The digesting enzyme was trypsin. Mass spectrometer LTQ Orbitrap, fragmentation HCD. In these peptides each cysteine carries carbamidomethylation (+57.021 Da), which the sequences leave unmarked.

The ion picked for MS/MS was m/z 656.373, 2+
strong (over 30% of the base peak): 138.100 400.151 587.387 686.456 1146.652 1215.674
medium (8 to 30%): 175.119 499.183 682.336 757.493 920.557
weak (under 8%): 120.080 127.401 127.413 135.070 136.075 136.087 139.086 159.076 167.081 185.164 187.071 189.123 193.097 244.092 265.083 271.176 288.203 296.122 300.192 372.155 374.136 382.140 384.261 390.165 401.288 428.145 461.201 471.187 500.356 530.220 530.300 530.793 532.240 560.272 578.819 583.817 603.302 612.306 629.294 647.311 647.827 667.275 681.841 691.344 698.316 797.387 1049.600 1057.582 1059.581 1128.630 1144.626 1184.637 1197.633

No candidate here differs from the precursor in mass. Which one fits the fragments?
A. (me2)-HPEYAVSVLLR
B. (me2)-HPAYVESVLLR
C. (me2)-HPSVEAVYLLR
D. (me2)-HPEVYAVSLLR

The answer is A.

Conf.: fairly confident, 90%
Peak annotations: 175.119 y1; 288.203 y2; 401.288 y3; 500.356 y4; 587.387 y5; 686.456 y6; 757.493 y7; 920.557 y8; 1049.600 y9; 1146.652 y10; 271.176 y2-17; 384.261 y3-17; 300.192 internal SVL; 372.155 internal PEY-18; 390.165 internal PEY; 461.201 internal PEYA; 560.272 internal PEYAV; 136.075 Y immonium